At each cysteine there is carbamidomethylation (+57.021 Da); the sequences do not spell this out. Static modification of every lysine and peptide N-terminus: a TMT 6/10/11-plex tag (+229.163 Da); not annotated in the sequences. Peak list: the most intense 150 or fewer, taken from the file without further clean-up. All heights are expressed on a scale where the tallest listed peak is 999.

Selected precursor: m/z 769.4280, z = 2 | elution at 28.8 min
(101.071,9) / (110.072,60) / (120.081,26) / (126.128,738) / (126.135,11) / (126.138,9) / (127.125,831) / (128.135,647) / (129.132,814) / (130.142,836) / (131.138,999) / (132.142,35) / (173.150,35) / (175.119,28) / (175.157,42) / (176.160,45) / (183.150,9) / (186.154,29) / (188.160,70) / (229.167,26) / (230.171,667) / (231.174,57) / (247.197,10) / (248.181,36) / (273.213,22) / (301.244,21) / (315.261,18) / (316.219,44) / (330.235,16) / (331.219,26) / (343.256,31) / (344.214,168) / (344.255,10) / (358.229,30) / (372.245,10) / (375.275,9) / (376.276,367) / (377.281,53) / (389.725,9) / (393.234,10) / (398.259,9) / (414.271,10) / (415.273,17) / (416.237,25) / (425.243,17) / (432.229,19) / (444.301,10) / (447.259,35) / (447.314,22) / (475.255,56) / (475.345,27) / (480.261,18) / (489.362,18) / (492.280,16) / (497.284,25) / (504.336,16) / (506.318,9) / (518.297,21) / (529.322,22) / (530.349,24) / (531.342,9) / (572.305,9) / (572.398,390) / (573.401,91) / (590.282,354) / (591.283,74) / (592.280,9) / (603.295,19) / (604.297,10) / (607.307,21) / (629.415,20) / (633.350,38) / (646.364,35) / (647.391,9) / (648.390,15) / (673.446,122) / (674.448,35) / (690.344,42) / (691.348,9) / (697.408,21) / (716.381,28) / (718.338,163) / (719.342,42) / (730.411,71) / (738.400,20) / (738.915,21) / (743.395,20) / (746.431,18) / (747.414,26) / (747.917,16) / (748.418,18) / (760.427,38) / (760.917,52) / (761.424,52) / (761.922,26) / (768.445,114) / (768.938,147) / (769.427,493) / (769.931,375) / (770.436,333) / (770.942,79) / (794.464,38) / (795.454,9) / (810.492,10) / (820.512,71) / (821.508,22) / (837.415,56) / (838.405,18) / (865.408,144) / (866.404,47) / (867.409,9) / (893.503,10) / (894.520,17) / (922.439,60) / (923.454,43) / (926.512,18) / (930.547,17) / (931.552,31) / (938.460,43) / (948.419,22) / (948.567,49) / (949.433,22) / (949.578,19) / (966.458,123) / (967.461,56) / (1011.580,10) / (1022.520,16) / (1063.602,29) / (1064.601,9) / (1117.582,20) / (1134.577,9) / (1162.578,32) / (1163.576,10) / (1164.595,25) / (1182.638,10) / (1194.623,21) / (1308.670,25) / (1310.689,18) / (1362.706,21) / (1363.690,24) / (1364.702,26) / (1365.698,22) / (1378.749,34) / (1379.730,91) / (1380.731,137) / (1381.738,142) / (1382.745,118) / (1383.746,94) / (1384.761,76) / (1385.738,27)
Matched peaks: 376.276 = y1 | 475.345 = y2 | 572.398 = y3 | 673.446 = y4 | 820.512 = y5 | 948.567 = y6 | 1063.602 = y7 | 344.214 = b1 | 475.255 = b2 | 590.282 = b3 | 718.338 = b4 | 865.408 = b5 | 966.458 = b6 | 1162.578 = b8 | 931.552 = y6-NH3 | 316.219 = a1 | 447.259 = a2 | 690.344 = a4 | 837.415 = a5 | 938.460 = a6 | 1134.577 = a8 | 760.427 = parent-H2O^2 | 760.917 = parent-NH3^2 | 769.427 = parent^2 | 101.071 = imm. Q | 120.081 = imm. F | 230.171 = tag ion | 126.128 = reporter ion | 126.135 = reporter ion | 127.125 = reporter ion | 128.135 = reporter ion | 129.132 = reporter ion | 130.142 = reporter ion | 131.138 = reporter ion | 132.142 = reporter ion+i | 231.174 = tag ion+i | 377.281 = y1+i | 573.401 = y3+i | 591.283 = b3+i | 674.448 = y4+i | 691.348 = a4+i | 719.342 = b4+i | 761.424 = parent-NH3^2+i | 761.922 = parent-NH3^2+2i | 769.931 = parent^2+i | 770.436 = parent^2+2i | 770.942 = parent^2+3i | 821.508 = y5+i | 866.404 = b5+i | 867.409 = b5+2i | 949.578 = y6+i | 967.461 = b6+i | 1064.601 = y7+i | 1163.576 = b8+i
Call: NMDQFTPVK, confident
PTMs: only the fixed ones; Molecular formula: C63[13C]8H114N14[15N]2O19S; Explained intensity: 78%; Source protein: F-actin-capping protein subunit alpha-1 (CAPZA1, P52907); Species: Homo sapiens; Peptide ends: one end was not made by the enzyme; Order not shown by the fragments: none

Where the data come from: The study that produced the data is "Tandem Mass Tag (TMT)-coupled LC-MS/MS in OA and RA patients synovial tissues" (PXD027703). The sample was sourced from Homo sapiens. The sample: run type: fraction series; material: synovial tissue; mixed groups: rheumatoid arthritis pools and osteoarthritis pools; extract: high pH reversed-phase peptide fraction. The protein sample was treated with trypsin for digestion. Instrument and fragmentation method: Q Exactive, HCD.